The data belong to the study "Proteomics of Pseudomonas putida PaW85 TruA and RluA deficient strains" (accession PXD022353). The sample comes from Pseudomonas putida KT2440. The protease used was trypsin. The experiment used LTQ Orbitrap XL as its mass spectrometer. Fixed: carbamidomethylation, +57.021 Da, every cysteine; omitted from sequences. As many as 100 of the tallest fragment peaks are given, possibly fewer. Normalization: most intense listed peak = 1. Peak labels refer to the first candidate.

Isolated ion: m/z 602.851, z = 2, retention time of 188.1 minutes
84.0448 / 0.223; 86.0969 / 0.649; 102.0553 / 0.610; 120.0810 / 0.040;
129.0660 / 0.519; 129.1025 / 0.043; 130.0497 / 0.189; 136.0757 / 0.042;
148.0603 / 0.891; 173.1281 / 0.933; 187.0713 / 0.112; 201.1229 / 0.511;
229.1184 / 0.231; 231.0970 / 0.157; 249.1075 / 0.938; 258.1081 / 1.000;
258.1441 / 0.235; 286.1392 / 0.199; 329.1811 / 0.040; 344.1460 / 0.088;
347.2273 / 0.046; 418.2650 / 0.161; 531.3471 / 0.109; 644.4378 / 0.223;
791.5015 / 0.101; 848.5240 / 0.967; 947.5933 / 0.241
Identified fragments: imm(E-H2O) = 84.04, imm(L/I) = 86.10, imm(E) = 102.06, imm(F) = 120.08, b2 = 129.07, y1-H2O = 129.10, internal SI-CO = 173.13, internal GE = 187.07, internal SI = 201.12, internal EV = 229.12, b3 = 258.11, internal GEV = 286.14, y3 = 347.23, y4 = 418.27, y5 = 531.35, y6 = 644.44, y7 = 791.50, y8 = 848.52, y9 = 947.59
Likeliest peptide: AGEVGFIIASIK
Conf.: 0.99
Could also be: nothing close
Formula: C56H93N13O16
Explained intensity: 73%
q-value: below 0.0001
Protein: Elongation factor 4 (lepA, Q88MY7)
Location: 255-266
Taxon: Pseudomonas putida
Order taken from the database: A1-G2, S10-K12